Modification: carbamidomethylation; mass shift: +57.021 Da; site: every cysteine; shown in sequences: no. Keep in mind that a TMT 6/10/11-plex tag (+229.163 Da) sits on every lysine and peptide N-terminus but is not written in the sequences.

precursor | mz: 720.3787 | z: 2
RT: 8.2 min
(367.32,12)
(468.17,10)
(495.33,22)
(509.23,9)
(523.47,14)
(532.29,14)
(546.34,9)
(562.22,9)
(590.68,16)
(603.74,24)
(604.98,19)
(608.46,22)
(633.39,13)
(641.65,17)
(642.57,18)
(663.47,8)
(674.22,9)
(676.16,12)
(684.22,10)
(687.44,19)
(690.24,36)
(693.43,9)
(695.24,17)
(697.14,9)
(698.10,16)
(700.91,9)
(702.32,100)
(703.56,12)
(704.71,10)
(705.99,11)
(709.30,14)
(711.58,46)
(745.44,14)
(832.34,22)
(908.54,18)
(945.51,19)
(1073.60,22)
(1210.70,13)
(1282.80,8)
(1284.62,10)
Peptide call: HQIHYHYGR [99%]
Chemical formula: C63[13C]4H95N20[15N]O15; Calculated monoisotopic mass: 1438.7421 Da; Matched intensity: 36%; Cleavages seen: 7 of 8; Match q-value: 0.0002; Protein: Interferon-induced protein with tetratricopeptide repeats 5 (IFIT5, Q13325); Location: 376-384; Organism: Homo sapiens; Neutral mass: 1438.743 Da; Order not fixed by the main ion series: Y7-G8
Fragment annotation:
mz,ion
532.29,y4
695.24,y5
832.34,y6
945.51,y7
1073.60,y8
367.32,b1
495.33,b2
608.46,b3
745.44,b4
908.54,b5
523.47,b6^2+
633.39,b8^2+
711.58,p-H2O^2+

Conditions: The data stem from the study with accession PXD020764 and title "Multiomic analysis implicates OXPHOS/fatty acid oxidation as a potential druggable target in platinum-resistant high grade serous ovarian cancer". The material is from Homo sapiens. Cell lysates digested, acetyl-lysine peptides enriched with an antibody, TMT-10plex labelled with a pooled bridge channel, analysed by LC-MS/MS on an Orbitrap Fusion. Experimental condition: material: cells; health: high grade serous ovarian cancer; extract: acetyl-lysine peptide enrichment (acetylome); multiplexed conditions: cell line pairs (platinum-sensitive and resistant), carboplatin 8 h, 24 h or vehicle, plus bridge channel. The protein sample was treated with trypsin for digestion. Instrument: Orbitrap Fusion; fragmentation: CID. Fragment masses are of low resolution, good to about 0.5 m/z.